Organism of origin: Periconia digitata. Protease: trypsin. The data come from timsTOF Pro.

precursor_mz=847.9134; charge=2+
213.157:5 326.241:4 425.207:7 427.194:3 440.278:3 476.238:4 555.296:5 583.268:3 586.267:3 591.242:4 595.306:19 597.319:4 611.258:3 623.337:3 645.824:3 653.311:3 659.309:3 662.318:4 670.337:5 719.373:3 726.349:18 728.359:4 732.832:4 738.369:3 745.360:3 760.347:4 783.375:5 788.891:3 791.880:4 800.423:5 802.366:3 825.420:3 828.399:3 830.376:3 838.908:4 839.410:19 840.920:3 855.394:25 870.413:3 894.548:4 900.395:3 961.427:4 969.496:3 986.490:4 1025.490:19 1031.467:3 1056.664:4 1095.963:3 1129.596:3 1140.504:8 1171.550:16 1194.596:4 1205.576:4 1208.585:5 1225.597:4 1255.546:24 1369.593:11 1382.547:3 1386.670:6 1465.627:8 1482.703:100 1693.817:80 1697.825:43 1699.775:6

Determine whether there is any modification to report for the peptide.
None to report.

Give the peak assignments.
425.207: y3, 595.306: y5, 726.349: y6, 855.394: y7, 1025.490: y9, 1140.504: y10, 1255.546: y11, 1369.593: y12, 1482.703: y13, 213.157: b2, 326.241: b3, 440.278: b4, 670.337: b6, 969.496: b9, 1171.550: b11, 1465.627: y13-17, 732.832: y13-18(2+), 653.311: b6-17, 838.908: precursor-18(2+), 839.410: precursor-17(2+)

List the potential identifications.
{"LVINDDGLEMAVDYK": 0.99}

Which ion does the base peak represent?
m/z 1482.703 is assigned as y13, that is, the last 13 residues (INDDGLEMAVDYK), charge 1+.

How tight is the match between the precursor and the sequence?
Since the calculated m/z is 847.9189, the error works out to -6.5 ppm.

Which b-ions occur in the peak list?
b2, b3, b4, b6, b9 and b11.